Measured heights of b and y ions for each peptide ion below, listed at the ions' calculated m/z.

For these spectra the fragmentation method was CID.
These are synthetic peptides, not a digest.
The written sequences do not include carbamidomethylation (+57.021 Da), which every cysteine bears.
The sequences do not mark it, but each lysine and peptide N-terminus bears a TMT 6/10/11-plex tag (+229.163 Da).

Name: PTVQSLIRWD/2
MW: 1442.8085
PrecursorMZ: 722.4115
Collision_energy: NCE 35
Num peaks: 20
320.1241 2 y2+
327.2230 1 b1+
428.2707 7 b2+
459.2456 7 y7++
476.2252 4 y3+
508.7798 2 y8++
527.3391 24 b3+
559.3036 1 y9++
562.8531 100 b8++
589.3093 4 y4+
655.3976 91 b4+
702.3933 29 y5+
742.4297 9 b5+
789.4254 7 y6+
855.5137 19 b6+
917.4839 11 y7+
968.5978 16 b7+
1016.5524 6 y8+
1117.6000 4 y9+
1124.6989 3 b8+

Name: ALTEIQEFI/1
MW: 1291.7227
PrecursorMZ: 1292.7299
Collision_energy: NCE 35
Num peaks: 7
414.2914 6 b2+
515.3391 9 b3+
644.3817 47 b4+
757.4657 44 b5+
885.5243 45 b6+
1014.5669 100 b7+
1161.6353 94 b8+

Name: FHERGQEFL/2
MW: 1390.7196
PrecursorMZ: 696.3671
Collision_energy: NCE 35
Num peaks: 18
279.1703 2 y2+
377.2386 12 b1+
400.2242 7 b4++
428.7350 10 b5++
492.7643 15 b6++
508.2514 3 y8++
514.2975 13 b2+
536.2715 2 y4+
557.2856 100 b7++
630.8198 37 b8++
643.3401 19 b3+
749.3940 20 y6+
799.4412 6 b4+
856.4627 2 b5+
878.4366 8 y7+
984.5213 3 b6+
1015.4955 25 y8+
1113.5638 3 b7+

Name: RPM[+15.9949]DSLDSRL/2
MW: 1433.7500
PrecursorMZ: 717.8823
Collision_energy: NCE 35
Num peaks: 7
375.2350 100 y3+
386.2713 7 b1+
652.3350 19 b9++
690.3781 48 y6+
745.3864 33 b4+
1049.4932 7 y9+
1060.5294 93 b7+

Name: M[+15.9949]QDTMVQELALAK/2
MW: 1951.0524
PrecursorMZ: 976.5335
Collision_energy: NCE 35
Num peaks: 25
376.2757 34 y1+
377.2056 7 b1+
447.3128 36 y2+
505.2642 2 b2+
560.3969 37 y3+
616.3677 6 y9++
620.2911 28 b3+
631.4340 30 y4+
721.3388 8 b4+
744.5181 31 y5+
852.3793 18 b5+
873.5607 23 y6+
951.4477 20 b6+
1001.6193 32 y7+
1079.5062 11 b7+
1100.6876 29 y8+
1208.5488 15 b8+
1231.7281 16 y9+
1321.6329 13 b9+
1332.7759 100 y10+
1392.6700 17 b10+
1447.8027 11 y11+
1505.7542 14 b11+
1575.8613 11 y12+
1576.7913 17 b12+

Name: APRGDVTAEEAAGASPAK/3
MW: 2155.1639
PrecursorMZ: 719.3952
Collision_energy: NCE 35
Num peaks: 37
272.6864 4 y3++
316.2025 2 y4++
363.7084 8 b5++
376.2757 11 y1+
447.3128 5 y2+
463.7665 2 b7++
499.2850 2 b8++
544.3656 61 y3+
554.3612 2 b3+
563.8063 10 b9++
580.3115 1 y10++
611.3827 1 b4+
628.3276 30 b10++
631.3976 39 y4+
663.8462 47 b11++
666.3538 1 y12++
699.3647 44 b12++
702.4348 12 y5+
726.4096 2 b5+
727.8755 34 b13++
759.4562 25 y6+
763.3940 74 b14++
806.9100 100 b15++
825.4780 1 b6+
830.4933 8 y7+
855.4365 2 b16++
890.9550 2 b17++
901.5305 5 y8+
926.5257 2 b7+
928.4892 4 y17++
997.5628 2 b8+
1030.5730 2 y9+
1126.6053 1 b9+
1255.6479 2 b10+
1326.6851 3 b11+
1430.7688 1 y13+
1454.7437 1 b13+

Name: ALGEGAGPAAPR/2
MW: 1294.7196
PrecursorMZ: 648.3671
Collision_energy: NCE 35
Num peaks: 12
272.1717 22 y2+
301.2073 82 b1+
320.1823 2 y7++
343.2088 11 y3+
413.2143 4 y9++
414.2914 62 b2+
471.3128 29 b3+
511.2987 25 y5+
568.3202 38 y6+
600.3555 100 b4+
639.3573 58 y7+
657.3769 22 b5+

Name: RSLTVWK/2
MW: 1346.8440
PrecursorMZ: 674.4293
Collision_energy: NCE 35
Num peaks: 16
344.2212 49 b4++
376.2757 73 y1+
381.7392 2 y4++
386.2713 46 b1+
473.3033 9 b2+
481.7972 3 y6++
486.7950 4 b6++
562.3550 66 y2+
586.3874 25 b3+
661.4235 28 y3+
687.4351 7 b4+
762.4711 19 y4+
786.5035 23 b5+
875.5552 31 y5+
962.5872 100 y6+
972.5828 42 b6+

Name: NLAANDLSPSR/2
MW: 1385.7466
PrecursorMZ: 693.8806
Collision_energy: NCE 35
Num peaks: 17
344.2131 14 b1+
359.2037 5 y3+
446.2358 5 y4+
457.2972 13 b2+
528.3343 14 b3+
559.3198 100 y5+
599.3714 8 b4+
674.3468 3 y6+
713.4144 5 b5+
788.3897 4 y7+
828.4413 87 b6+
859.4268 10 y8+
930.4639 17 y9+
941.5254 9 b7+
1028.5574 18 b8+
1043.5480 10 y10+
1212.6422 3 b10+

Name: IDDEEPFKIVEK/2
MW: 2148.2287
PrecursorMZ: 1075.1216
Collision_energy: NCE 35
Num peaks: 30
343.2543 6 b1+
376.2757 27 y1+
458.2812 36 b2+
505.3183 23 y2+
573.3082 89 b3+
604.3867 27 y3+
611.4022 1 y6++
659.9286 59 y7++
702.3508 40 b4+
716.8898 17 b8++
717.4708 37 y4+
724.4499 18 y8++
773.4319 22 b9++
788.9712 98 y9++
822.9661 21 b10++
831.3934 68 b5+
846.4846 88 y10++
887.4874 37 b11++
903.9981 20 y11++
928.4461 36 b6+
1221.7971 8 y6+
1318.8499 100 y7+
1432.7725 27 b8+
1447.8925 22 y8+
1545.8564 19 b9+
1576.9351 56 y9+
1644.9249 18 b10+
1691.9620 28 y10+
1773.9675 22 b11+
1806.9889 11 y11+

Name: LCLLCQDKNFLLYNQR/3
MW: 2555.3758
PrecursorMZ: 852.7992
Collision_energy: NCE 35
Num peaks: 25
303.1775 1 y2+
343.2543 9 b1+
417.2205 5 y3+
503.2849 11 b2+
580.2838 13 y4+
616.3690 14 b3+
693.3679 14 y5+
712.9142 100 y9++
729.4531 16 b4+
802.4387 12 b9++
806.4519 13 y6+
834.4570 4 y11++
889.4837 6 b5+
932.5149 22 b11++
953.5203 9 y7+
989.0569 18 b12++
1017.5423 5 b6+
1027.5564 6 y14++
1067.5632 8 y8+
1070.5886 16 b13++
1107.5717 39 y15++
1127.6101 13 b14++
1132.5692 60 b7+
1191.6394 18 b15++
1424.8212 5 y9+

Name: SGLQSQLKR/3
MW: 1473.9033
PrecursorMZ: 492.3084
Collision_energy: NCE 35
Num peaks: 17
175.1190 18 y1+
266.6920 3 y2++
317.2022 6 b1+
323.2341 3 y3++
374.2237 30 b2+
387.2634 9 y4++
430.7794 9 y5++
532.3768 3 y2+
551.3507 12 y7++
579.8615 21 y8++
615.3663 42 b4+
645.4609 6 y3+
650.9031 100 b8++
702.3984 12 b5+
830.4570 12 b6+
860.5515 3 y5+
943.5410 6 b7+

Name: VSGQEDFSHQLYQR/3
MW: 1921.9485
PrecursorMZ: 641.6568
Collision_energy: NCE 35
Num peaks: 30
303.1775 11 y2+
329.2386 4 b1+
354.1954 4 y5++
416.2707 11 b2+
422.7249 54 y6++
466.2408 50 y3+
473.2921 20 b3+
539.7751 72 y8++
579.3250 70 y4+
597.2885 61 y9++
601.3507 41 b4+
608.7935 46 b9++
661.8098 7 y10++
672.8227 72 b10++
707.3835 80 y5+
725.8391 4 y11++
729.3647 50 b11++
730.3933 30 b5+
754.3499 4 y12++
797.8658 15 y13++
810.8964 33 b12++
844.4424 41 y6+
845.4202 100 b6+
874.9257 33 b13++
931.4744 22 y7+
992.4886 15 b7+
1078.5428 4 y8+
1079.5206 30 b8+
1193.5698 2 y9+
1216.5796 4 b9+